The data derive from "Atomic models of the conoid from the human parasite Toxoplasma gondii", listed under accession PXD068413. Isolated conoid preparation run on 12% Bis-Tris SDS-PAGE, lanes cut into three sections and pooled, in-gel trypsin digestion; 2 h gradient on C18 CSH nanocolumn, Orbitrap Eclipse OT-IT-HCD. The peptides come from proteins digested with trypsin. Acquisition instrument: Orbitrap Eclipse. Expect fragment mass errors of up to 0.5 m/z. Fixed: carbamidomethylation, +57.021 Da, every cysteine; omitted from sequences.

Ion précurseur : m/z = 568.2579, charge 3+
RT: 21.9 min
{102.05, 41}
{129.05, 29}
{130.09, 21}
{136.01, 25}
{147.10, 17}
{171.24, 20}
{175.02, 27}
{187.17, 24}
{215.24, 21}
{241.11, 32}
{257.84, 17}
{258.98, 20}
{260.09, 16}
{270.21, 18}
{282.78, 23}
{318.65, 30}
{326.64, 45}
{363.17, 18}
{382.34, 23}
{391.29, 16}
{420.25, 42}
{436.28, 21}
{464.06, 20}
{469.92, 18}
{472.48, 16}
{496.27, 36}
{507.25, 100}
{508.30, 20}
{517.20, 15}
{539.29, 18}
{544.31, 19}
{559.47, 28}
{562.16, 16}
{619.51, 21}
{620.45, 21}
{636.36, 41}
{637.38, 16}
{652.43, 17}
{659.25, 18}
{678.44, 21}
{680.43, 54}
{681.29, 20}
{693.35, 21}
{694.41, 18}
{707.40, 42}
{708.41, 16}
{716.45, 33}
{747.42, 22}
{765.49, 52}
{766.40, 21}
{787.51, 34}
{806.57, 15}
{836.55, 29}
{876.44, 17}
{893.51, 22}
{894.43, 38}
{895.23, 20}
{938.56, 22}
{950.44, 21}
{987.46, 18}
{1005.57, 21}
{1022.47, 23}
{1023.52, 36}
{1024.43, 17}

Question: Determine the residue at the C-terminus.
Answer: Lysine, i.e. K.

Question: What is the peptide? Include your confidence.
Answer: MLHNAIEEEESGSEK (prob. 0.99)

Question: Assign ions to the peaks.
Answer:
m/z 147.10: y1
m/z 363.17: y3
m/z 420.25: y4
m/z 507.25: y5
m/z 636.36: y6
m/z 318.65: y6²⁺
m/z 765.49: y7
m/z 894.43: y8
m/z 1023.52: y9
m/z 382.34: b3
m/z 496.27: b4
m/z 680.43: b6
m/z 938.56: b8
m/z 469.92: b8²⁺
m/z 747.42: y7-H2O
m/z 876.44: y8-H2O
m/z 652.43: a6 or y12-H2O²⁺
m/z 508.30: y5 isotope
m/z 637.38: y6 isotope
m/z 681.29: b6 isotope
m/z 766.40: y7 isotope
m/z 895.23: y8 isotope
m/z 1024.43: y9 isotope

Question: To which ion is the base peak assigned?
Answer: For m/z 507.25, the assignment is y5: the last 5 residues (SGSEK), charge 1+.

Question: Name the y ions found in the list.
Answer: y1, y3, y4, y5, y6, y7, y8 and y9.